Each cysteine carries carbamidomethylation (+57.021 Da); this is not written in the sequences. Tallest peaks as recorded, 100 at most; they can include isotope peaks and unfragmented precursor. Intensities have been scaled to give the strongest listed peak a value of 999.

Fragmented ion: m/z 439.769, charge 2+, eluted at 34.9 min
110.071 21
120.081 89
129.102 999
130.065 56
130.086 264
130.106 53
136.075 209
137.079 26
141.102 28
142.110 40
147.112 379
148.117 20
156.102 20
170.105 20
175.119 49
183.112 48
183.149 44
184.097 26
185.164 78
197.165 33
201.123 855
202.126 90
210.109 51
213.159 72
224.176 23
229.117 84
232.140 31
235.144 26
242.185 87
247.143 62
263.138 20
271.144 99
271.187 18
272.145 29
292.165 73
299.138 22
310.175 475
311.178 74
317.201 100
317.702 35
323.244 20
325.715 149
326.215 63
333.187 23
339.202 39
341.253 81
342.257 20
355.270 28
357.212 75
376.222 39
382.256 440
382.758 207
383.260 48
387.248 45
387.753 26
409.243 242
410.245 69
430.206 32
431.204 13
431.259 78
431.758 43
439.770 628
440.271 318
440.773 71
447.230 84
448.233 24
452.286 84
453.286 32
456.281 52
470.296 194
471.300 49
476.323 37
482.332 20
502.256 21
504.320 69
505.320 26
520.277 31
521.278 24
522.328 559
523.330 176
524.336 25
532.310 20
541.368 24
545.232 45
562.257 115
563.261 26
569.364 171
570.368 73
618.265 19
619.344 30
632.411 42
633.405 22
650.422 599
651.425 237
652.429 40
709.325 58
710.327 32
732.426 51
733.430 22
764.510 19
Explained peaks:
mz,ion
129.102,y1-H2O
130.086,y1-NH3
130.106,y1-H2O M+1
136.075,imm. Y
137.079,imm. Y M+1
147.112,y1
148.117,y1 M+1
185.164,int(IV-CO)
201.123,a2
202.126,a2 M+1
213.159,int(IV)
229.117,b2
235.144,int(VY-CO)
242.185,int(LK)
263.138,int(VY)
292.165,y2-H2O
310.175,y2
311.178,y2 M+1
317.201,y5-NH3 2+
317.702,y5-NH3 2+ M+1
325.715,y5 2+
326.215,y5 2+ M+1
339.202,b3-H2O
341.253,int(KIV)
342.257,int(KIV) M+1
355.270,int(LKI)
357.212,b3
376.222,int(IVY)
382.256,y6 2+
382.758,y6 2+ M+1
383.260,y6 2+ M+2
409.243,y3
410.245,y3 M+1
431.259,prec-NH3 2+
431.758,prec-NH3 2+ M+1
439.770,prec 2+
440.271,prec 2+ M+1
440.773,prec 2+ M+2
452.286,b4-H2O
453.286,b4-H2O M+1
470.296,b4
471.300,b4 M+1
504.320,y4-H2O
505.320,y4-H2O M+1
522.328,y4
523.330,y4 M+1
524.336,y4 M+2
541.368,a5
569.364,b5
570.368,b5 M+1
650.422,y5
651.425,y5 M+1
652.429,y5 M+2
732.426,b6
733.430,b6 M+1
Leading candidate: DLKIVYK [0.99]
Mods: none; Elemental formula: C42H71N9O11; Monoisotopic mass: 877.5273 Da; Bond coverage: 6 of 6; Protein: AP-1 complex subunit sigma-2 (AP1S2, P56377); Species: Homo sapiens; Neutral mass: 877.523 Da

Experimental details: Species of origin: Homo sapiens. Proteins were subjected to digestion with trypsin. The method of fragmentation was HCD.